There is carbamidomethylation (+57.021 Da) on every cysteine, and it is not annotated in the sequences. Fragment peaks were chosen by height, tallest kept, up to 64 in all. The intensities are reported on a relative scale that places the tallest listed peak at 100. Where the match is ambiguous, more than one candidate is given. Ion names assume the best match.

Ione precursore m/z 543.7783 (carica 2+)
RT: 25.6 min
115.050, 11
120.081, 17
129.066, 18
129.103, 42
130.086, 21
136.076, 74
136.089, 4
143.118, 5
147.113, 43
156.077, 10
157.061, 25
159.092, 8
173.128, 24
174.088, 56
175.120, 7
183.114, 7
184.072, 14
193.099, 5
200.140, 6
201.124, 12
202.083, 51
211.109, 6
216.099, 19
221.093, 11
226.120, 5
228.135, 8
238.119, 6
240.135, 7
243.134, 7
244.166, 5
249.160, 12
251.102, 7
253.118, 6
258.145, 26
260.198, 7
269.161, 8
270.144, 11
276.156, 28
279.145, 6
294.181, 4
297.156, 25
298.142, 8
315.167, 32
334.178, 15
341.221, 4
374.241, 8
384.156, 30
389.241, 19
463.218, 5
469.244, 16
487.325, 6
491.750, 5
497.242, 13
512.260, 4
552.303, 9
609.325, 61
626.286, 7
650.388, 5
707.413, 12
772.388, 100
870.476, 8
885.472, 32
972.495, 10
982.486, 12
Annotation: {"147.11": "y1 +K", "276.16": "y2 +E", "389.24": "y3 +I", "552.30": "y4 +Y", "609.33": "y5 +G", "772.39": "y6 +Y", "885.47": "y7 +L", "202.08": "b2 +NS", "315.17": "b3 +L", "129.10": "y1-H2O", "130.09": "y1-NH3", "258.15": "y2-H2O", "184.07": "b2-H2O", "297.16": "b3-H2O", "298.14": "b3-NH3", "174.09": "a2", "173.13": "SL-CO internal", "183.11": "SL-H2O internal", "193.10": "YG-CO internal", "201.12": "SL internal", "221.09": "YG internal", "243.13": "IE internal", "334.18": "LYG internal", "384.16": "YGY internal", "463.22": "GYIE internal", "497.24": "LYGY internal", "136.08": "imm Y"}
Peptide matches: {"NSLYGYIEK": "99%"}
Modified residues: none | Precursor error: +2.5 ppm | Bonds covered: 7 of 8 | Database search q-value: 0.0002 | Observed mass: 1085.542 Da | Order not shown by the fragments: N1-S2

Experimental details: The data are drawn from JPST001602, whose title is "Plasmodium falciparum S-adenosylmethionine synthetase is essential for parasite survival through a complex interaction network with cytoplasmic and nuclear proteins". Conditions of this sample: organism: Plasmodium falciparum; strain: NF54; extract: streptavidin pull-down of biotinylated proteins; method: nanoLC-MS/MS Orbitrap Exploris 480 DDA positive mode. Protease: trypsin. Fragmentation mode: HCD.